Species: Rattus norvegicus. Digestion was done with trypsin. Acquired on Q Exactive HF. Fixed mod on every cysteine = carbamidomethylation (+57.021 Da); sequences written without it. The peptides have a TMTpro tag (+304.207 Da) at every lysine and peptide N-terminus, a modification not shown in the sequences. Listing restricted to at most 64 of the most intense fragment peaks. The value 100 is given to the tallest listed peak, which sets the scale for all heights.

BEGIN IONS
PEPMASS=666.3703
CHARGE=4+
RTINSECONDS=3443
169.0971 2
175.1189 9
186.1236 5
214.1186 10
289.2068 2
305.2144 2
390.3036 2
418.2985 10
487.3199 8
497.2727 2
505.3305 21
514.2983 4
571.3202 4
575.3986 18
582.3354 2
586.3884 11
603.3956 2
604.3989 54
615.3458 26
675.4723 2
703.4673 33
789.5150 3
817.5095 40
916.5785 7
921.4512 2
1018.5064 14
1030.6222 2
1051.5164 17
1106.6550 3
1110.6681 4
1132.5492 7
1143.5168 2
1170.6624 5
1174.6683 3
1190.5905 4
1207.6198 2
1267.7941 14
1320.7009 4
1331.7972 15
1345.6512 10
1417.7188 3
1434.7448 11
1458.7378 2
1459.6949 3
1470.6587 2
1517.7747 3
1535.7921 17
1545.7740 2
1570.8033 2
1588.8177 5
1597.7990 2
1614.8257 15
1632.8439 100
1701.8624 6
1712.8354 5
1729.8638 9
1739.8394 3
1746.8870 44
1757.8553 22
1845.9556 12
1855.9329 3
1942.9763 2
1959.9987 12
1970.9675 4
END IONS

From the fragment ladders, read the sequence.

The precursor at m/z 666.3703 with charge 4+ has a neutral mass of 2661.452 Da.

y series, read from the C-terminus, beginning at water plus a proton (19.018):
y1 175.1189: +156.1011 = R
y? 514.2983: +339.1794 = residues left unassigned
y? 615.3458: +101.0475 = T
y? 1051.5164: +436.1706 = residues left unassigned
y? 1207.6198: +156.1034 = R
y? 1320.7009: +113.0811 = L/I
y? 1434.7448: +114.0439 = N
y? 1535.7921: +101.0473 = T
y? 1632.8439: +97.0518 = P
y? 1746.8870: +114.0431 = N
y? 1845.9556: +99.0686 = V
y? 1959.9987: +114.0431 = N
The whole peptide (MH+) lies 702.46 above the last y ion, matching residues left unassigned

b series, N-terminal residue first, counted from a proton (1.007):
b1 418.2985: +417.2912 = L/I with the terminal +304.21
b2 505.3305: +87.0320 = S
b3 604.3989: +99.0684 = V
b4 703.4673: +99.0684 = V
b5 817.5095: +114.0422 = N
b6 916.5785: +99.0690 = V
b7 1030.6222: +114.0437 = N

Together the steps give LSVVNVNPTNLR[436.1706]T[339.1794]R, with each open stretch written as its mass. I and L are not distinguished.

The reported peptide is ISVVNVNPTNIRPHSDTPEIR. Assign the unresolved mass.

436.1706 Da is PHSD, whose residues add up to 436.171.
339.1794 Da is PEI, whose residues add up to 339.179.
The whole peptide comes to 2661.452 Da, against 2661.452 measured.

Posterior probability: 99%
Assigned peaks:
- 175.1189: y1
- 186.1236: internal-VN-CO
- 214.1186: internal-VN
- 305.2144: cleaved tag
- 390.3036: a1
- 418.2985: b1
- 487.3199: b2-H2O
- 497.2727: y4-NH3
- 505.3305: b2
- 514.2983: y4
- 582.3354: internal-PTNIR
- 586.3884: b3-H2O
- 604.3989: b3
- 615.3458: y5
- 675.4723: a4
- 703.4673: b4
- 789.5150: a5
- 817.5095: b5
- 916.5785: b6
- 1030.6222: b7
- 1051.5164: y9
- 1190.5905: y10-NH3
- 1207.6198: y10
- 1320.7009: y11
- 1417.7188: y12-NH3
- 1434.7448: y12
- 1517.7747: y13-H2O
- 1535.7921: y13
- 1614.8257: y14-H2O
- 1632.8439: y14
- 1729.8638: y15-NH3
- 1746.8870: y15
- 1845.9556: y16
- 1942.9763: y17-NH3
- 1959.9987: y17